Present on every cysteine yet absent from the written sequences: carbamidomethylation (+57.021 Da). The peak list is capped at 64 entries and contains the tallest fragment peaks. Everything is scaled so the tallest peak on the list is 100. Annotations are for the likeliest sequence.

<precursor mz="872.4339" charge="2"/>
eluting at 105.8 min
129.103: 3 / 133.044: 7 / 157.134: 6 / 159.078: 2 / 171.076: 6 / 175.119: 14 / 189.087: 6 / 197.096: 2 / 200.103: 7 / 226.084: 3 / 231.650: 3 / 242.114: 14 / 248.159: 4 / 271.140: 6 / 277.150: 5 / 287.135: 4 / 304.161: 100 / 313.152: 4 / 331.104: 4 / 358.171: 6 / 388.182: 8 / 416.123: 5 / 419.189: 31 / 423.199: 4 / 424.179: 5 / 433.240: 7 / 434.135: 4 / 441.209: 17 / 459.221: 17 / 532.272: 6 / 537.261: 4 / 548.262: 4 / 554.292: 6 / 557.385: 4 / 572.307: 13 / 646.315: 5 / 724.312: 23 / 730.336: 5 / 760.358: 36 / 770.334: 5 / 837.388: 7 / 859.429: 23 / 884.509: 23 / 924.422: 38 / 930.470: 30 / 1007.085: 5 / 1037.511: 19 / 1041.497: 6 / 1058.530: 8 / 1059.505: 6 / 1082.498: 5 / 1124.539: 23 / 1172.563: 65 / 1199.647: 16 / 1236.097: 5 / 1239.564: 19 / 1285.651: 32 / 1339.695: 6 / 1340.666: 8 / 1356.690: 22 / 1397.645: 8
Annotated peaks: {"y1": 175.119, "y2": 304.161, "y3": 419.189, "y4": 532.272, "y5": 646.315, "y6": 760.358, "y7": 859.429, "y8": 930.470, "y9": 1058.530, "y10": 1172.563, "y11": 1285.651, "y12": 1356.690, "b2": 189.087, "b4": 388.182, "b5": 459.221, "b6": 572.307, "y2-NH3": 287.135, "y9-NH3": 1041.497, "b2-H2O": 171.076, "b3-H2O": 242.114, "b5-H2O": 441.209, "b6-H2O": 554.292, "internal SA": 159.078, "internal AQ": 200.103, "internal AQA": 271.140, "internal SAQA": 358.171}
Top candidate: TSAQAINQAVNNLN(deam)ER, 0.99
Mods: deamidation on N14
Elemental formula: C70H118N24O28
Calculated monoisotopic mass: 1742.8547 Da
Mass error: -0.9 ppm
Bonds covered: 13 of 15
Observed mass: 1742.853 Da
Order not shown by the fragments: T1-S2, A3-Q4

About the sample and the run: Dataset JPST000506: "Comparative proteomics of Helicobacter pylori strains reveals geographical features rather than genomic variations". Recorded for this sample: organism: Helicobacter pylori. The digesting enzyme was trypsin.